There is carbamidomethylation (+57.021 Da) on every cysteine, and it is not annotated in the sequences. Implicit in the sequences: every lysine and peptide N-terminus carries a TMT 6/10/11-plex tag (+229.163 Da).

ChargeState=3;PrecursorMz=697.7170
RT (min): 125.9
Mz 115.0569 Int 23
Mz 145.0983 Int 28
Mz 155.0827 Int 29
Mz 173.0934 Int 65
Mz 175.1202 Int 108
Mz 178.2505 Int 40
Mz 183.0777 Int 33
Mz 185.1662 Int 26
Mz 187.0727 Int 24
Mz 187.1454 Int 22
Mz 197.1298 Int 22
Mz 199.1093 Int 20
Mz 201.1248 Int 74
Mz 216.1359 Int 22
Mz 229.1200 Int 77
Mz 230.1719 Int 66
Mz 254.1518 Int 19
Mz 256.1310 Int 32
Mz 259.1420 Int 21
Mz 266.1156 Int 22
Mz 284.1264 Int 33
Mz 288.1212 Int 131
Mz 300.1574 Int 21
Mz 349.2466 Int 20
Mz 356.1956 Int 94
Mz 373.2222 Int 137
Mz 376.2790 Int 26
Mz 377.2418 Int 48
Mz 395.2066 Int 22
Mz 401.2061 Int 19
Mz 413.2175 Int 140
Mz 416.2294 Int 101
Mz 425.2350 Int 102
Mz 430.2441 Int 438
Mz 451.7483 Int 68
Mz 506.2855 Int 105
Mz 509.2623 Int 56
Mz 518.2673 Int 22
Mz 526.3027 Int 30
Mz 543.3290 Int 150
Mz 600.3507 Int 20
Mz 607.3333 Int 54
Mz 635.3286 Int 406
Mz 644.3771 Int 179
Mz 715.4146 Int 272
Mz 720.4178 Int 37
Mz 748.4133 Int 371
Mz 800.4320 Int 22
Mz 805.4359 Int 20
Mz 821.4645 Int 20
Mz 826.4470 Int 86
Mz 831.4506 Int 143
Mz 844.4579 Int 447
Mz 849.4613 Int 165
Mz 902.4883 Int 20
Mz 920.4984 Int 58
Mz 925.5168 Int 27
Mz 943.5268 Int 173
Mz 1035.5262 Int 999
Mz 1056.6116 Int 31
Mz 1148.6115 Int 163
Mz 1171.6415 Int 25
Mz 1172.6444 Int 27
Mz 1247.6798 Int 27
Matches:
- FEELTADLVEATLGPTR [99%]
Calculated mass: 2090.1098 Da
Intensity explained: 89%
Bond coverage: 15 of 16
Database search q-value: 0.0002
Measured neutral mass: 2090.129 Da
Labelled peaks: 145.10 [int(TA-CO)], 155.08 [int(GP)], 173.09 [int(TA)], 175.12 [y1], 187.07 [int(AD)], 199.11 [int(PT)], 201.12 [int(DL-CO)], 229.12 [int(DL)], 230.17 [intact tag], 256.13 [int(GPT)], 259.14 [y2-NH3], 288.12 [int(TAD)], 300.16 [int(ADL)], 349.25 [a1], 356.20 [y3-NH3], 373.22 [y3], 377.24 [b1], 401.21 [int(LTAD)], 413.22 [y4-NH3], 430.24 [y4], 506.29 [b2], 526.30 [y5-NH3], 543.33 [y5], 607.33 [a3], 635.33 [b3], 644.38 [y6], 715.41 [y7], 720.42 [a4], 748.41 [b4], 821.46 [a5], 826.45 [y8-H2O], 831.45 [b5-H2O], 844.46 [y8], 849.46 [b5], 902.49 [b6-H2O], 920.50 [b6], 925.52 [y9-H2O], 943.53 [y9], 1035.53 [b7], 1056.61 [y10], 1148.61 [b8], 1171.64 [y11], 1172.64 [y11 M+1], 1247.68 [b9]

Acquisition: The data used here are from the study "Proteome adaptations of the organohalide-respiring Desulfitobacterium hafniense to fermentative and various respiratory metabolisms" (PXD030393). Derived from Desulfitobacterium hafniense DCB-2. Sample conditions: strain: DCB-2; material: cells; extract: OFF-Gel peptide fraction; fraction: 01. The peptides come from proteins digested with trypsin. MS2 spectra: HCD, acquired on Orbitrap Fusion Lumos.